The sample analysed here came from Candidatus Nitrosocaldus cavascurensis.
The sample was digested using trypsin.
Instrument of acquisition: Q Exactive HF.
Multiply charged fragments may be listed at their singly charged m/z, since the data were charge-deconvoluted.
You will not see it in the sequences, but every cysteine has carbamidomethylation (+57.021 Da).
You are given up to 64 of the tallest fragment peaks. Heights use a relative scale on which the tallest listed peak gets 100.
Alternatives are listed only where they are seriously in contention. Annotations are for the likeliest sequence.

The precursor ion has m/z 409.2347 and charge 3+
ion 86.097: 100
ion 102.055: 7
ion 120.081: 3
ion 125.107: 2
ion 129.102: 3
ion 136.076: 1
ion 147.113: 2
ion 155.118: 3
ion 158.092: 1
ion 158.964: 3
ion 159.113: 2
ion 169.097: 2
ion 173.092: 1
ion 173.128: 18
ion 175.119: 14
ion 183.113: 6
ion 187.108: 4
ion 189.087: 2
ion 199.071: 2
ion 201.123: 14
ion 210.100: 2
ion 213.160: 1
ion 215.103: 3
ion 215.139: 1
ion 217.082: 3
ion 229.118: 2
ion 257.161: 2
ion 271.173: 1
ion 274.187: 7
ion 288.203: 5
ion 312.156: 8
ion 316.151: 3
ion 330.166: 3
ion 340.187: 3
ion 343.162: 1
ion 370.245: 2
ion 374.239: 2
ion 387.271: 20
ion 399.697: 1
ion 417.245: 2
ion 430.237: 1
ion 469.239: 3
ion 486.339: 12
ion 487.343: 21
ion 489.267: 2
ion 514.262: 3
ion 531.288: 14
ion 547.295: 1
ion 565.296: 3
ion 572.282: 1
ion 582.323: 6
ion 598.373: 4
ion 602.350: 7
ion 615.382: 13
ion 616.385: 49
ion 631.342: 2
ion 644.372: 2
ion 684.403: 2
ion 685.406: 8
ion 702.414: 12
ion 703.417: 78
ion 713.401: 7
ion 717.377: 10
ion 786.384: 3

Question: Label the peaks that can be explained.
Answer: 175.119: y1+ +R | 288.203: y2+ +L | 417.245: y3+ +E | 531.288: y4+ +N | 644.372: y5+ +I | 469.239: b4+ | 582.323: b5+ +L | 158.092: y1-NH3+ | 271.173: y2-NH3+ | 514.262: y4-NH3+ | 565.296: b5-NH3+ | 340.187: PEL internal | 86.097: imm(L/I) | 102.055: imm(E)

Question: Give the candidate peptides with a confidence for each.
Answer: KNPELINELR [very strong, 99%]